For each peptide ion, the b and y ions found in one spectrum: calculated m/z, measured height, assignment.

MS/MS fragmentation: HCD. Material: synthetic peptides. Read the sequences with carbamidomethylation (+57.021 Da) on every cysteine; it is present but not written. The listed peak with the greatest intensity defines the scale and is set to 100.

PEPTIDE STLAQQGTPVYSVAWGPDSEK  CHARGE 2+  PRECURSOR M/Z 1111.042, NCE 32
147.113 7 y1
189.087 6 b2
302.171 29 b3
363.187 12 y3
373.208 27 b4
501.267 12 b5
575.267 28 y5
629.325 11 b6
632.289 100 y6
669.322 5 y12++
686.347 6 b7
787.394 7 b8
818.368 62 y7
889.405 55 y8
988.473 13 y9
1075.505 21 y10
1238.569 32 y11
1434.690 74 y13
1535.738 6 y14
1592.759 25 y15

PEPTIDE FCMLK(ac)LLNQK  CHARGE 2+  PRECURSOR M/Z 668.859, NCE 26
147.113 6 y1
275.171 8 y2
308.106 77 b2
389.214 49 y3
439.147 37 b3
449.790 2 y7++
502.298 28 y4
515.310 9 y8++
552.231 11 b4
595.325 26 y9++
615.382 46 y5
722.336 15 b5
785.488 57 y6
835.420 17 b6
898.572 54 y7
948.505 13 b7
1029.613 100 y8
1062.547 3 b8
1189.643 6 y9
1190.606 3 b9

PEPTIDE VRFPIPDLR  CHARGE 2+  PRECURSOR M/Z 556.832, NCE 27
175.119 3 y1
256.177 3 b2
288.203 100 y2
403.245 2 b3
500.283 1 y4
613.382 3 b5
710.420 4 y6
825.462 91 b7
857.488 6 y7
938.546 2 b8

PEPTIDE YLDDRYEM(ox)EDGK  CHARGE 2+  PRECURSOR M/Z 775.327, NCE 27
147.113 13 y1
204.134 100 y2
277.155 10 b2
319.161 26 y3
392.182 6 b3
448.204 7 y4
507.209 7 b4
522.227 15 y8++
551.729 2 b8++
579.740 57 y9++
595.239 11 y5
637.254 14 y10++
663.310 8 b5
673.764 2 b10++
693.796 10 y11++
702.275 2 b11++
724.282 2 y6
826.373 5 b6
887.345 4 y7
955.416 21 b7
1043.446 8 y8
1102.451 7 b8
1158.473 3 y9
1231.494 15 b9
1273.500 8 y10
1346.521 54 b10
1403.542 12 b11

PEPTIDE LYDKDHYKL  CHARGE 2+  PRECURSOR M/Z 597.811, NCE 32
260.197 52 y2
277.155 18 b2
392.182 11 b3
402.224 9 y6++
423.260 17 y3
459.738 15 y7++
468.217 7 b7++
532.264 66 b8++
541.269 87 y8++
560.319 33 y4
635.304 16 b5
675.346 17 y5
772.362 30 b6
803.441 27 y6
918.468 100 y7
935.426 41 b7
1063.521 6 b8
1081.531 45 y8

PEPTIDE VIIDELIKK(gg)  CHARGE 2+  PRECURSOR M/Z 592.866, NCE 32
213.160 75 b2
261.156 17 y1
326.244 5 b3
389.251 67 y2
441.271 3 b4
486.790 5 y7++
502.335 32 y3
543.332 2 y8++
570.313 8 b5
615.419 21 y4
683.397 3 b6
744.461 27 y5
859.488 71 y6
972.572 100 y7
1085.656 6 y8

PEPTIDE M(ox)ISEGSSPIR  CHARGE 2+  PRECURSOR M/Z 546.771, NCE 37
175.119 12 y1
261.127 17 b2
348.159 5 b3
385.256 8 y3
472.288 7 y4
559.320 6 y5
616.341 36 y6
745.384 21 y7
832.416 100 y8
945.500 8 y9